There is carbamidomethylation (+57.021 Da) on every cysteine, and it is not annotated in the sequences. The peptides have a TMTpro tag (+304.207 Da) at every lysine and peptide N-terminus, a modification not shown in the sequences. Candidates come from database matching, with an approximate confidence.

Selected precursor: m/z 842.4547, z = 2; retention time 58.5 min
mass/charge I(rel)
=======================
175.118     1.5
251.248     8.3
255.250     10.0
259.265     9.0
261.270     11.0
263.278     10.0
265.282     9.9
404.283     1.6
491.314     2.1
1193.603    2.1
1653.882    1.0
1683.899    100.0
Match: VSPPPAGPQGTSER
Estimated confidence: low
Identified fragments: prec = 1683.90 | y12 = 1193.60 | b2 = 491.31 | b1 = 404.28 | y1 = 175.12

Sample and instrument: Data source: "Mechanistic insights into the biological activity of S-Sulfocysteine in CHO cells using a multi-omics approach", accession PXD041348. The sample under study is from Cricetulus griseus. Recorded for this sample: run type: fraction series; strain: CHO-K1 GS; material: cells; extract: tryptic peptides, high pH reversed-phase fraction; fraction: fraction 2. Enzymatic digestion was performed using trypsin. MS/MS acquired on timsTOF Pro.